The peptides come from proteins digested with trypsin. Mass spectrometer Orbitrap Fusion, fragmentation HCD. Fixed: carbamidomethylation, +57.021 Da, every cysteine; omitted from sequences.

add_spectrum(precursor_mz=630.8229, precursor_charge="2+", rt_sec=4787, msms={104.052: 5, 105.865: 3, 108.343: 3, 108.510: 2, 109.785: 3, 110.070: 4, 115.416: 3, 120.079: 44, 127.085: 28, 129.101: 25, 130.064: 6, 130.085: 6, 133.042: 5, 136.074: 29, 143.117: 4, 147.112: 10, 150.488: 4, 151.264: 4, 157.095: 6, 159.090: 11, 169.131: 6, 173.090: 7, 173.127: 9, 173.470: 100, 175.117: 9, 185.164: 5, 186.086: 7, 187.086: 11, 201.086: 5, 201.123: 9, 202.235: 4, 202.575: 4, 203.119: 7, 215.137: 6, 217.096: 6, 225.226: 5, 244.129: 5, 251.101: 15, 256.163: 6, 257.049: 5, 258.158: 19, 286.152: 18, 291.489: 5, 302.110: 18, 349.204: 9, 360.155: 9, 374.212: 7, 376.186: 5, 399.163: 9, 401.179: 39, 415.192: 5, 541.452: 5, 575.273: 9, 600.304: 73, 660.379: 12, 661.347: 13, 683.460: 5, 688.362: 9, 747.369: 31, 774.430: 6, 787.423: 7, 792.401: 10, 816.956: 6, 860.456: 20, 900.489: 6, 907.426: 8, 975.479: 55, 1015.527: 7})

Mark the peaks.
175.117 (y1), 374.212 (y3), 600.304 (y5), 747.369 (y6), 860.456 (y7), 975.479 (y8), 286.152 (b2), 401.179 (b3), 258.158 (a2), 376.186 (int. DLF), 415.192 (int. WDL), 120.079 (imm(F)), 159.090 (imm(W))

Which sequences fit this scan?
1. VWDLFPEAQR | secure, 99%
Likely interfering peptide: IMDIVIGDIDR (2+, m/z 630.34): 360.155 (b3), 575.273 (y5), 787.423 (y7), 1015.527 (y9)